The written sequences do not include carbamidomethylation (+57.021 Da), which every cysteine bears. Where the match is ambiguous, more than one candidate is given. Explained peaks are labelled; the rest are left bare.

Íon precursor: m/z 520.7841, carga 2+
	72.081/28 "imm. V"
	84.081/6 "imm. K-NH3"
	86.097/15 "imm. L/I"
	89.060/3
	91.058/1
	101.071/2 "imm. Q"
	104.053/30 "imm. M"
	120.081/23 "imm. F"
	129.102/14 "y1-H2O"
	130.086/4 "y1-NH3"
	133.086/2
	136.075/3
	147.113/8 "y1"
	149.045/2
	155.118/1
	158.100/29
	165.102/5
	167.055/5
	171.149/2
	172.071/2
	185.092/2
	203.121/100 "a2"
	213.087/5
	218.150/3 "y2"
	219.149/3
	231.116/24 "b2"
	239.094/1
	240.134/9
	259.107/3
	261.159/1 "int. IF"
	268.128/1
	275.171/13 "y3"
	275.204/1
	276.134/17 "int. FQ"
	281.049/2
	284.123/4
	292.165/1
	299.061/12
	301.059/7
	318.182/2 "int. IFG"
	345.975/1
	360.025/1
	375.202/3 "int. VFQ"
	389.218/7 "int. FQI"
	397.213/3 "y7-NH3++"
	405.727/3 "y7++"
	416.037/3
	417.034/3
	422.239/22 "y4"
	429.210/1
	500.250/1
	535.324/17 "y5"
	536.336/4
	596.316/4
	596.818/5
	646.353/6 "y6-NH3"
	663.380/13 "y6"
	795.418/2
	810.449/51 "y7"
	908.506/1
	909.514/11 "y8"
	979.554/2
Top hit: MVFQIFGAK (99%)
Modified residues: none | Chemical formula: C50H77N11O11S | Calculated monoisotopic mass: 1039.5525 Da | Bonds covered: 8 of 8 | Precursor neutral mass: 1039.554 Da | Stretches of unproven order: none

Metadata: Material from Nezara viridula was analysed. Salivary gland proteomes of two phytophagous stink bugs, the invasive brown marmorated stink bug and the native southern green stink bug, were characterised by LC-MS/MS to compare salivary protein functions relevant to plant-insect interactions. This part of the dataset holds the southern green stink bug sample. Experimental condition: material: salivary glands; sex and stage: mature female; extract: soluble protein extract, trypsin digest. Digestion was done with trypsin. The measurements were made on Q Exactive Plus.